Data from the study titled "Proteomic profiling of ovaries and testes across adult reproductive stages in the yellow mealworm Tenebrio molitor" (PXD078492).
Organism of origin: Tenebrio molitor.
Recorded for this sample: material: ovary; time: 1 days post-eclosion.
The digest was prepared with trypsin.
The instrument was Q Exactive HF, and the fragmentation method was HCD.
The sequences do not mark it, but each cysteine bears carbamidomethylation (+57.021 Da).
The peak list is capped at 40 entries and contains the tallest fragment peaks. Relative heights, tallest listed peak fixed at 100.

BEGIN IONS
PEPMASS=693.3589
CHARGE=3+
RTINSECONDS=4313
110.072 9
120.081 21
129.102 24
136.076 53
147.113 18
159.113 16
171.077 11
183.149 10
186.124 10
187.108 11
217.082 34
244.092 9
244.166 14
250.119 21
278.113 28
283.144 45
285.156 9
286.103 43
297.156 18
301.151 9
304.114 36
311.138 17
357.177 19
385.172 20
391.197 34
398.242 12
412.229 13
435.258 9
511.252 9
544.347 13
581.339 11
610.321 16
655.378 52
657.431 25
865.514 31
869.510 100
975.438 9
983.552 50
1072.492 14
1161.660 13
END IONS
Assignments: 147.113: y1+ +K | 244.166: y2+ +P | 187.108: y3++ +E | 655.378: y6+ +PGK | 865.514: y8+ +PI | 1161.660: y11+ +PAQ | 581.339: y11++ | 311.138: b2+ +YF | 129.102: y1-H2O+ | 283.144: a2+ | 297.156: int PAQ | 511.252: int FTYV | 120.081: imm. F | 136.076: imm. Y
Peptide call: YFTYVNEPAQPIPGKEPK - 0.90
PTMs: none
Formula: C98H144N22O28
Monoisotopic mass: 2077.0520 Da
Error: +1.4 ppm
Cleavages seen: 7 of 17
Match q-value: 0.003
Observed mass: 2077.055 Da
Peptide ends: one end was not made by the enzyme
Residues the ladder does not order: Y1-F2, T3-E7, P8-Q10, P11-I12, P13-K15